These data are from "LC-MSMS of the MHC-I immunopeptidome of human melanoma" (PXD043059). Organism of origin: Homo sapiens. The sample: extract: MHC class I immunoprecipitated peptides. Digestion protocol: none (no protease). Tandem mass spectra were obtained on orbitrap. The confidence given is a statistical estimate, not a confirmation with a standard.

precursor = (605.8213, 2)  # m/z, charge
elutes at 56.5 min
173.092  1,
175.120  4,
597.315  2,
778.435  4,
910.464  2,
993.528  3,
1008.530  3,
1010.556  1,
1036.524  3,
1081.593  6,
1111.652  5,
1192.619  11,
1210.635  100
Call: EASQGFRFLR
Confidence in the match: highly likely
Modified residues: none | Precursor mass error: +2.1 ppm | Explained intensity: 87% | Source protein: E3 ubiquitin-protein ligase MARCHF7 (MARCHF7, Q9H992) | Organism: Homo sapiens | Measured neutral mass: 1209.628 Da | Order not fixed by the main ion series: S3-L9
Annotated peaks:
- 173.092: a2
- 175.120: y1
- 597.315: prec-17(2+)
- 778.435: y6-17
- 993.528: y8-17
- 1008.530: a9
- 1010.556: y8
- 1036.524: b9
- 1081.593: y9
- 1210.635: prec